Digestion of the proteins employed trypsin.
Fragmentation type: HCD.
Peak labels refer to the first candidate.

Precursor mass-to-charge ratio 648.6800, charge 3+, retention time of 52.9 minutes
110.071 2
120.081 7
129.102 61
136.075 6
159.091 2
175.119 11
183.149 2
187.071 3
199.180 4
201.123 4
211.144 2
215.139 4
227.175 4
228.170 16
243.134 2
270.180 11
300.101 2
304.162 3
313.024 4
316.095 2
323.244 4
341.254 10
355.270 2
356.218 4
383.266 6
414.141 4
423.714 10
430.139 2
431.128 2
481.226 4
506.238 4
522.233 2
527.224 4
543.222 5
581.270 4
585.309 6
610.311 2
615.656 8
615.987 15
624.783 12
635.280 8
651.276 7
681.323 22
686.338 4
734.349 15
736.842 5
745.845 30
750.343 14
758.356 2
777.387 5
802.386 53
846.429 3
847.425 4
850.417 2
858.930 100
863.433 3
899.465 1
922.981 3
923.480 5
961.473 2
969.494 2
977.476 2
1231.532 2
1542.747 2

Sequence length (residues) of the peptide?
The peptide has 16 residues.

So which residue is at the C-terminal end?
R, arginine.

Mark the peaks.
ion	m/z
immonium W	159.091
y1	175.119
internal DA	187.071
internal LL-CO	199.180
internal IS	201.123
b2-NH3	211.144
internal LE-CO	215.139
internal LL	227.175
b2	228.170
internal LE	243.134
y2	304.162
b3-H2O	323.244
b3	341.254
internal KLL	355.270
internal LLE	356.218
y6++	423.714
y7++	481.226
y9++	581.270
y15+++	615.656
y15+++ iso1	615.987
y10++	624.783
y11++	681.323
y12-H2O++	736.842
y12++	745.845
y5-NH3	758.356
y13++	802.386
y6	846.429
y14-NH3++	850.417
y14++	858.930
y15++	922.981
y15++ iso1	923.480
y10-NH3	1231.532

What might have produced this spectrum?
VKLLEISAEDAERWER, 0.99